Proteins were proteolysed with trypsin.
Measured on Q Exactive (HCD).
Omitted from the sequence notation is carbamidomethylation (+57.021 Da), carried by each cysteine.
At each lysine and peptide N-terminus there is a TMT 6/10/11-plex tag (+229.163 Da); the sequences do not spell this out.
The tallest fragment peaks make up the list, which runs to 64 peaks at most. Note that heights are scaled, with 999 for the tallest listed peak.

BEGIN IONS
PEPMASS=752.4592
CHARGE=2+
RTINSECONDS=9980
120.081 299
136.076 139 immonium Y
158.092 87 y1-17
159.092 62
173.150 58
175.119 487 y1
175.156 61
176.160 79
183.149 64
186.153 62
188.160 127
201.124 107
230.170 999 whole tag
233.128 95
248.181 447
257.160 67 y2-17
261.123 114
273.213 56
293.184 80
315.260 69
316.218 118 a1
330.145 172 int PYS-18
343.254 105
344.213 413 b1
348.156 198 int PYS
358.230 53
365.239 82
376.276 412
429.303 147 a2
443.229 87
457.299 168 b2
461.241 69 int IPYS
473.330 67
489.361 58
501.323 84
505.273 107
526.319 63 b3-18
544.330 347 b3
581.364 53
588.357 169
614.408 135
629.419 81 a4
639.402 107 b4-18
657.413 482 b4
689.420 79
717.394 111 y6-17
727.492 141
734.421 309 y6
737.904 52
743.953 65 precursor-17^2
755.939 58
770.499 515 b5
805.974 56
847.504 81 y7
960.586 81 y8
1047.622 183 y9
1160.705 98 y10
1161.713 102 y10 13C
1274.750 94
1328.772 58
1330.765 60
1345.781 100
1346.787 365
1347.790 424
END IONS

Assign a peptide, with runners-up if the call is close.
- NLSLIPYSLVR: very strong